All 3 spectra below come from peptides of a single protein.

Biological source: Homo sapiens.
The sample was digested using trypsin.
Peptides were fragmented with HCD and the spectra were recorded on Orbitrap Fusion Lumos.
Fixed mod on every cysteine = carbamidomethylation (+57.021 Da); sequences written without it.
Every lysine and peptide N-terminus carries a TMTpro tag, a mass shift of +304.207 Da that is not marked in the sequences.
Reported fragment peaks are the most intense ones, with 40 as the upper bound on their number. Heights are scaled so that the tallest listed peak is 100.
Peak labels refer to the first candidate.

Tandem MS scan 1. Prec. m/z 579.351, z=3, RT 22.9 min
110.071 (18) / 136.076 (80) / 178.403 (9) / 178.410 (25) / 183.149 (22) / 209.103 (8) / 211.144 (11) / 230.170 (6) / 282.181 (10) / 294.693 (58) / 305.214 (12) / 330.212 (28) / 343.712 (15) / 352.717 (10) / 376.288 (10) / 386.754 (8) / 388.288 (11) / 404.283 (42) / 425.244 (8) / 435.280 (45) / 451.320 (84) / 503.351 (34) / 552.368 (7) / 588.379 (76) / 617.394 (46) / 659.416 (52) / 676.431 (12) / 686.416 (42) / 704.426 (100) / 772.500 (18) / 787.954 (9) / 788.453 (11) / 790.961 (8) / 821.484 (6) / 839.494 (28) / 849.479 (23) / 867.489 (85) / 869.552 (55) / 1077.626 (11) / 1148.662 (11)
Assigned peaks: imm(H) = 110.071; imm(Y) = 136.076; int. PL-CO = 183.149; int. AH = 209.103; int. PL = 211.144; int. PLA = 282.181; y2²⁺ = 294.693; tag ion = 305.214; y3²⁺ = 330.212; a1 = 376.288; y4²⁺ = 386.754; b1 = 404.283; y5²⁺ = 435.280; y1 = 451.320; b2 = 503.351; y2 = 588.379; b3 = 617.394; y3 = 659.416; a4 = 676.431; b4-H2O = 686.416; b4 = 704.426; y4 = 772.500; a5 = 839.494; b5-H2O = 849.479; b5 = 867.489; y5 = 869.552; b7 = 1077.626; b8 = 1148.662
Top candidate: VVNSYPLAHK - confident

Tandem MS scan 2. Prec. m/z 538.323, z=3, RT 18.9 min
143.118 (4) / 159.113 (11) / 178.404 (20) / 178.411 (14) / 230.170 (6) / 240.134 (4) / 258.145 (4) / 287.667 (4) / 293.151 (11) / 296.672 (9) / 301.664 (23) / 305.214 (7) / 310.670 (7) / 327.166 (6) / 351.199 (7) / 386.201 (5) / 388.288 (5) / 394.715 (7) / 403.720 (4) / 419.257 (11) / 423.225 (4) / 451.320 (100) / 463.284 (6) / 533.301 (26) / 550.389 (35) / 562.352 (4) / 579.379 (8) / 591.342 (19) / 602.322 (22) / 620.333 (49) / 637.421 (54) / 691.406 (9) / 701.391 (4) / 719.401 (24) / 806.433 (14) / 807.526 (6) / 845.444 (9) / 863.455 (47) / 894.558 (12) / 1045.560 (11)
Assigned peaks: int. SGL-H2O = 240.134; int. SGL = 258.145; tag ion = 305.214; b1 = 419.257; y1 = 451.320; b2 = 533.301; y2 = 550.389; b3-H2O = 602.322; b3 = 620.333; y3 = 637.421; a4 = 691.406; b4-H2O = 701.391; b4 = 719.401; b5 = 806.433; y5 = 807.526; b6-H2O = 845.444; b6 = 863.455; y6 = 894.558; b8-H2O = 1045.560
Top candidate: NNSVSGLSVK - confident

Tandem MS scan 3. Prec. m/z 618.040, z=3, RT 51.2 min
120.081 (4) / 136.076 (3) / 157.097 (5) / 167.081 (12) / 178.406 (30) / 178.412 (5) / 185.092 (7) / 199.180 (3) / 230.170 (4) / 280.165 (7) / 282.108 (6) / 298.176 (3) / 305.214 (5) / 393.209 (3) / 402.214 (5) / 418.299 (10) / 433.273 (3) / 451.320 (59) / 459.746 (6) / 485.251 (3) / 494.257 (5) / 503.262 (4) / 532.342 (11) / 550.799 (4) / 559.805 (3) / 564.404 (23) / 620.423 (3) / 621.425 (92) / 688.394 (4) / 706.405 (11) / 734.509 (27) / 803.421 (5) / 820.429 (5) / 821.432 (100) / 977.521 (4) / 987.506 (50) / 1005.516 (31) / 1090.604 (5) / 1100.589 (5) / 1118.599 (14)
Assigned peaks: int. PS-CO = 157.097; int. PS-H2O = 167.081; int. PS = 185.092; int. PSL-H2O = 280.165; int. PSL = 298.176; tag ion = 305.214; b1 = 418.299; y1 = 451.320; b2 = 532.342; y2 = 564.404; y3 = 621.425; b4-H2O = 688.394; b4 = 706.405; y4 = 734.509; b5-H2O = 803.421; b5 = 821.432; a7 = 977.521; b7-H2O = 987.506; b7 = 1005.516; a8 = 1090.604; b8-H2O = 1100.589; b8 = 1118.599
Top candidate: LNSSDPSLIGLK - confident

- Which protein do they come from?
  Probable ATP-dependent RNA helicase DDX20 (DDX20, Q9UHI6).

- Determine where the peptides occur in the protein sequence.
  LNSSDPSLIGLK (266-277), VVNSYPLAHK (282-291), NNSVSGLSVK (498-507).

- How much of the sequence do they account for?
  32 of 824 residues; coverage 4%.